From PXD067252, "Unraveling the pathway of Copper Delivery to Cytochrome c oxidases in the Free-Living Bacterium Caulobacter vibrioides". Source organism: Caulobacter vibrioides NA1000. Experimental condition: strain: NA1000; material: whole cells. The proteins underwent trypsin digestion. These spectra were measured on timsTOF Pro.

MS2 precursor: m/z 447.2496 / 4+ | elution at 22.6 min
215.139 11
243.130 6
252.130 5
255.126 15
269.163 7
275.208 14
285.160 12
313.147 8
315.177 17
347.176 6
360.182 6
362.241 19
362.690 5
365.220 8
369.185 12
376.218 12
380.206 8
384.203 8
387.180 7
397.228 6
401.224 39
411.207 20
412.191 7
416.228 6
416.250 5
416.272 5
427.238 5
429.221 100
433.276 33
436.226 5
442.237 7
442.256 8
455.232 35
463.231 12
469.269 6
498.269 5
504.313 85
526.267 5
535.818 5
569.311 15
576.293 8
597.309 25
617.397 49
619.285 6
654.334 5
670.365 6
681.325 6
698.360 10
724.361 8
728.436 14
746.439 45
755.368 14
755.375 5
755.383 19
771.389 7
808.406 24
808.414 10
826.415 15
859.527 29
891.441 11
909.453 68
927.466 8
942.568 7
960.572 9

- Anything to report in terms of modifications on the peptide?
  Nope.

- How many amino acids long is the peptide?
  Its length is 18 residues.

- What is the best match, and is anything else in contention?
  TGRNPATGATIEIAASKK
Conf.: confident
Lower-ranked matches: none close

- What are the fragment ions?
  m/z 275.208: y2
m/z 362.241: y3
m/z 433.276: y4
m/z 504.313: y5
m/z 617.397: y6
m/z 746.439: y7
m/z 859.527: y8
m/z 960.572: y9
m/z 397.228: y12^3
m/z 315.177: b3
m/z 429.221: b4
m/z 526.267: b5
m/z 597.309: b6
m/z 698.360: b7
m/z 755.383: b8
m/z 826.415: b9
m/z 927.466: b10
m/z 416.250: y4-NH3
m/z 728.436: y7-H2O
m/z 942.568: y9-H2O
m/z 535.818: y11-H2O^2
m/z 411.207: b4-H2O
m/z 412.191: b4-NH3
m/z 255.126: b5-NH3^2
m/z 681.325: b7-NH3
m/z 369.185: b8-H2O^2
m/z 808.406: b9-H2O
m/z 909.453: b10-H2O
m/z 455.232: b10-H2O^2
m/z 576.293: b12-H2O^2
m/z 401.224: a4
m/z 569.311: a6
m/z 670.365: a7
m/z 215.139: int. TI

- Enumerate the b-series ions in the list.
  b3, b4, b5, b6, b7, b8, b9 and b10.

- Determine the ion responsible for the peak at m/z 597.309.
  m/z 597.309 is b6: the first 6 residues (TGRNPA), charge 1+.